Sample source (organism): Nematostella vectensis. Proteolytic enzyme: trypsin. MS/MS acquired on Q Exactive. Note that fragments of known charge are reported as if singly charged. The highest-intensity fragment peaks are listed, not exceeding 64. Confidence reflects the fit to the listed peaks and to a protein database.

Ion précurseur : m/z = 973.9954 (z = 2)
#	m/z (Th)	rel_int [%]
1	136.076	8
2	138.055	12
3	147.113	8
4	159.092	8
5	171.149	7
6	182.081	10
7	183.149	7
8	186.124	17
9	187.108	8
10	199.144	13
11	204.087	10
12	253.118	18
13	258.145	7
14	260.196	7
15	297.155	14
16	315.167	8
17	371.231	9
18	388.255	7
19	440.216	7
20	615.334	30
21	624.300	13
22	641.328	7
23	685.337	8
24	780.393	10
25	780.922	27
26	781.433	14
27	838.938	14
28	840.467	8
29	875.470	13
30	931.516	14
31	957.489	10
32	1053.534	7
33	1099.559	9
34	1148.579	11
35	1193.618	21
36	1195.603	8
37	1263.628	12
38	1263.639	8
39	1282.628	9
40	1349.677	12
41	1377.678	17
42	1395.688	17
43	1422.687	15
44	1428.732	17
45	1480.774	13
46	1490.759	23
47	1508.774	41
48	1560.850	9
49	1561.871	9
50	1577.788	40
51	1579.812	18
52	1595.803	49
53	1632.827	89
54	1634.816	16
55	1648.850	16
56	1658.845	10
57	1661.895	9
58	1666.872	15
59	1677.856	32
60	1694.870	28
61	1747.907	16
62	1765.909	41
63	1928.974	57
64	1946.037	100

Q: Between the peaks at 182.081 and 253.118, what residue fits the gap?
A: A difference of 71.037 is observed; it matches alanine (A), residue mass 71.037.

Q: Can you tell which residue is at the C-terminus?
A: Y (tyrosine).

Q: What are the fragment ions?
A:
136.076 → imm. Y
182.081 → y1
186.124 → int(GK)
187.108 → int(SV)
253.118 → y2
258.145 → int(SVA)
297.155 → b3-H2O
315.167 → b3
371.231 → int(LSVA)
440.216 → int(PLND)
838.938 → b15-H2O++
1193.618 → y10
1377.678 → b12-H2O
1395.688 → b12
1422.687 → y12
1480.774 → a13
1490.759 → b13-H2O
1508.774 → b13
1577.788 → b14-H2O
1595.803 → b14
1632.827 → y14
1666.872 → a15
1677.856 → b15-NH3
1694.870 → b15
1747.907 → b16-H2O
1765.909 → b16

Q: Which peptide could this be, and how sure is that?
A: EGKPLNDEERNLLSVAY (99%)

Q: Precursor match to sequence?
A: Calculated m/z: 973.9945; error: +0.9 ppm.